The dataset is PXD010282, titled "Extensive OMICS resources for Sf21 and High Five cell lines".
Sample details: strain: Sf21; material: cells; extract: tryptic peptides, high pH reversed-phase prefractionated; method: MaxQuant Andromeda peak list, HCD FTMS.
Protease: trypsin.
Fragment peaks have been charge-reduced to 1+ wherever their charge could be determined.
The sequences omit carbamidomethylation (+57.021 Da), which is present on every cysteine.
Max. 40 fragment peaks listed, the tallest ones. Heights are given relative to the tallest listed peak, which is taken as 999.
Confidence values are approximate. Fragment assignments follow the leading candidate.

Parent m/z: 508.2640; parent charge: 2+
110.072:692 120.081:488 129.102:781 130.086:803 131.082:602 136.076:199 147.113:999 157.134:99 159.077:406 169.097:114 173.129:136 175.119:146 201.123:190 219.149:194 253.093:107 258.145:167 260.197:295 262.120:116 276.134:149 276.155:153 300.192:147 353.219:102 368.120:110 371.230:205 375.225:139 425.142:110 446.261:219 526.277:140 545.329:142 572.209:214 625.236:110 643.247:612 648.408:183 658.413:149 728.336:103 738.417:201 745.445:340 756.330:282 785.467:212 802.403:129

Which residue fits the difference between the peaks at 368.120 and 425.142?
The distance between the peaks is 57.022, which fits the residue mass of glycine (G), 57.021.

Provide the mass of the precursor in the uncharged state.
The value is 1014.513 Da, the product of (m/z − 1.00728) and 2.

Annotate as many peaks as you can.
immonium H	110.072
immonium F	120.081
y(1)-18	129.102
y(1)-17	130.086
y(1)	147.113
internal DH	253.093
y(2)	260.197
internal GFA	276.134
b(3)	368.120
b(4)	425.142
b(5)	572.209
b(6)-18	625.236
b(6)	643.247
y(6)	648.408
a(7)	728.336
b(7)	756.330
y(7)	785.467

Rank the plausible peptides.
N[+0.9840]DHGFALLK (very strong, 98%)

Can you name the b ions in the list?
b3, b4, b5, b6 and b7.